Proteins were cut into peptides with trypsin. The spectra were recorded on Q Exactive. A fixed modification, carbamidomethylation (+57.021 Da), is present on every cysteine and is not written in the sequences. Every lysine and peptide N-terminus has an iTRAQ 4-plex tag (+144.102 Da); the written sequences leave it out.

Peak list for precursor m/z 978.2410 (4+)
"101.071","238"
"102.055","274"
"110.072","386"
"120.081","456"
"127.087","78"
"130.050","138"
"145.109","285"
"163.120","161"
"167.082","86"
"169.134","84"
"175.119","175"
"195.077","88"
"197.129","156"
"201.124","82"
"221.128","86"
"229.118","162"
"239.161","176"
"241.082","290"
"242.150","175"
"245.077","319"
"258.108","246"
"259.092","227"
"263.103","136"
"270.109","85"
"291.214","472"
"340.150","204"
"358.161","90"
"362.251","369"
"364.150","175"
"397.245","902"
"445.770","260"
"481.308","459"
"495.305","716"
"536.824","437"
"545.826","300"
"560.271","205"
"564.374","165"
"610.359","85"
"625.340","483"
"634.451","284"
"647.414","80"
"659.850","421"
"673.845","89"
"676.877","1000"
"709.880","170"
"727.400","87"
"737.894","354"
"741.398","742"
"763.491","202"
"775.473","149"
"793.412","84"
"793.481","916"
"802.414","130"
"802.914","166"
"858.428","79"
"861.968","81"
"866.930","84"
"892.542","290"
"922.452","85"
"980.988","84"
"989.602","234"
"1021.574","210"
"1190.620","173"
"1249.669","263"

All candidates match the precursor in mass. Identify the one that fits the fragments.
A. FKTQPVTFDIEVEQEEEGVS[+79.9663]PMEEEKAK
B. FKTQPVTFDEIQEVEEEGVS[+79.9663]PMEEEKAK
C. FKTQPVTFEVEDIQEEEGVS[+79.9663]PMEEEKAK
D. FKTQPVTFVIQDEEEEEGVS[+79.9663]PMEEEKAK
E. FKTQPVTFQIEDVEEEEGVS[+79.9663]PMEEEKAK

(B)
Matches (b and y ions) = 16 for A, 18 for B, 15 for C, 15 for D and 16 for E.

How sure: 99%
Annotated peaks: 291.214: y1+ | 362.251: y2+ | 634.451: y3+ | 763.491: y4+ | 892.542: y5+ | 1021.574: y6+ | 1249.669: y8+ | 625.340: y8++ | 564.374: b2+ | 793.481: b4+ | 397.245: b4++ | 445.770: b5++ | 989.602: b6+ | 495.305: b6++ | 545.826: b7++ | 676.877: b9++ | 741.398: b10++ | 861.968: b12++ | 659.850: y9-H3PO4++ | 737.894: y11-H3PO4++ | 802.414: y12-H3PO4++ | 866.930: y13-H3PO4++ | 980.988: y15-H3PO4++ | 647.414: b3-H2O+ | 775.473: b4-H2O+ | 536.824: b7-H2O++ | 610.359: b8-H2O++ | 169.134: int PV-CO | 197.129: int PV | 201.124: int VT | 229.118: int EV | 241.082: int EE-H2O | 242.150: int IQ | 245.077: int DE | 258.108: int QE | 259.092: int EE | 263.103: int FD | 340.150: int DEI-H2O | 358.161: int DEI | 364.150: int TFD | 560.271: int PVTFD | 101.071: imm Q | 102.055: imm E | 120.081: imm F | 145.109: tag ion | 802.914: y12-H3PO4++ iso1